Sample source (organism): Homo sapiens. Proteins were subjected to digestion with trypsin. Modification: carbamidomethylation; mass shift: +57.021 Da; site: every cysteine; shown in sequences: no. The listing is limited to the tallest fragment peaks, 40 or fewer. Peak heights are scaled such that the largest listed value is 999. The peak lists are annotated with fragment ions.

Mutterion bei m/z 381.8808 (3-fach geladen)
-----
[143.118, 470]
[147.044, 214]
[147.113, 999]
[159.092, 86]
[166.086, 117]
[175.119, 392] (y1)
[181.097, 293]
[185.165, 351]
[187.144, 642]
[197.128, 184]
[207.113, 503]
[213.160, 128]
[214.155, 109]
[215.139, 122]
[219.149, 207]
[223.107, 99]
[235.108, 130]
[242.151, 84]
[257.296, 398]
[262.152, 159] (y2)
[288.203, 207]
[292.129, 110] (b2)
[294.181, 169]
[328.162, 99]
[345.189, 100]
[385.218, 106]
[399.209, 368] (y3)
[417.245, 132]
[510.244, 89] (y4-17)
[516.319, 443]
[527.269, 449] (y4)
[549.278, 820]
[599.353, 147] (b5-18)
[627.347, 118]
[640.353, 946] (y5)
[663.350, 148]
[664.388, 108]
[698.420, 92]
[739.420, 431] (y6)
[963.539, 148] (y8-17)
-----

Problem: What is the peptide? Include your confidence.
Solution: YQLVLQHSR (confident)

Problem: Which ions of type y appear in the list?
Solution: y1, y2, y3, y4, y5 and y6.

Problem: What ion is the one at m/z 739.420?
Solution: That peak, m/z 739.420, is y6: the last 6 residues (VLQHSR), charge 1+.

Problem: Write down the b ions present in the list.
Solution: b2.